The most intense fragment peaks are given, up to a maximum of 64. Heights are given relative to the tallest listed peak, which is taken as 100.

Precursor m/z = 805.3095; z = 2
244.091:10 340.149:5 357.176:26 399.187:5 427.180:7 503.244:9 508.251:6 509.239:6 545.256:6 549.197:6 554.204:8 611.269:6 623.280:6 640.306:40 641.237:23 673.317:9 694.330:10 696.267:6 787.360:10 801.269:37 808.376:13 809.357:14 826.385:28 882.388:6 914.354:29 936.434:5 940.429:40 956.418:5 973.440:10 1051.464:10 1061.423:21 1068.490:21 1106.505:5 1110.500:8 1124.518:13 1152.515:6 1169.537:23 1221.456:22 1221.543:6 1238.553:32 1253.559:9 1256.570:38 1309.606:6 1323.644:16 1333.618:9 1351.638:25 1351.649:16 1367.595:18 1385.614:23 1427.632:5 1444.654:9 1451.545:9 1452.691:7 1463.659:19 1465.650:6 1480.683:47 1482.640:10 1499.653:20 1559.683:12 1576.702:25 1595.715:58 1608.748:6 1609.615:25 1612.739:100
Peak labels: 554.204 y4 | 641.237 y5 | 801.269 y6 | 914.354 y7 | 1061.423 y8 | 1221.456 y9 | 1451.545 y11 | 549.197 b5 | 696.267 b6 | 809.357 b7 | 1609.615 p
Likeliest peptide: ASTEC(cam)FLC(cam)SC(cam)C(cam)SK (confidence 99%)
Modified residues: carbamidomethylation on C5, carbamidomethylation on C8, carbamidomethylation on C10 and carbamidomethylation on C11 | Calculated monoisotopic mass: 1608.6041 Da | Precursor error: +0.2 ppm | Matched intensity: 18% | Bond coverage: 7 of 12 | From protein: Testin (TES, Q9UGI8) | Residues: 384-396 | Organism: Homo sapiens | Measured neutral mass: 1608.604 Da | Order taken from the database: A1-S2, T3-E4, C10-K13

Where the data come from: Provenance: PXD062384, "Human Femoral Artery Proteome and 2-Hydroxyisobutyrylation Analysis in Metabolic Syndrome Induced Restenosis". The biological material was derived from Homo sapiens. Enzymatic digestion was performed using trypsin. Which instrument? timsTOF Pro. Charge deconvolution was applied to those fragments whose charge was readable.